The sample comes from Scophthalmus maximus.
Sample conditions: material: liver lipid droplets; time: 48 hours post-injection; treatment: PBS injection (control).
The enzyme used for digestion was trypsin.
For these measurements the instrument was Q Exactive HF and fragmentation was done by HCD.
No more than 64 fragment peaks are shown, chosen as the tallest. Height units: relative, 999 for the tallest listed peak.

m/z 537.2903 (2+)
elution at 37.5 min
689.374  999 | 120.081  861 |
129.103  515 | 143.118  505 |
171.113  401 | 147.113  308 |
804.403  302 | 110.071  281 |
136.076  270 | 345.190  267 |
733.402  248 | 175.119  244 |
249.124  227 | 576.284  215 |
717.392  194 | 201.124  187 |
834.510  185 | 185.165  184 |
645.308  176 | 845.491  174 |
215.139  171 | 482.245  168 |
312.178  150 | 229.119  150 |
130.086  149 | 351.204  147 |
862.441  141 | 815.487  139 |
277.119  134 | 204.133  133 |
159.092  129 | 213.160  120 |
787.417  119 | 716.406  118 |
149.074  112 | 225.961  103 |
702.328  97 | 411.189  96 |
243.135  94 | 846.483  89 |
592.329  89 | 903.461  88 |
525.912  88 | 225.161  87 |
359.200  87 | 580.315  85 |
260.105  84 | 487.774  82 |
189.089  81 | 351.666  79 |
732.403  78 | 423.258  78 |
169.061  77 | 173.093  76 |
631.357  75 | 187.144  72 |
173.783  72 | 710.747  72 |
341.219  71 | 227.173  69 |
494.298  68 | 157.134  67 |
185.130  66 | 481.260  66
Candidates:
  GLVDPAQFAR | high
Chemical formula: C48H76N14O14
Calculated mass: 1072.5665 Da
Precursor error: -0.5 ppm
Backbone bonds with an ion: 5 of 9
Stretches of unproven order: G1-L2, A6-A9
Marked peaks: {"immonium F": 120.081, "a2": 143.118, "b2": 171.113, "y1": 175.119, "y6²⁺": 345.190, "y5": 592.329, "y6": 689.374, "y7": 804.403, "y8": 903.461}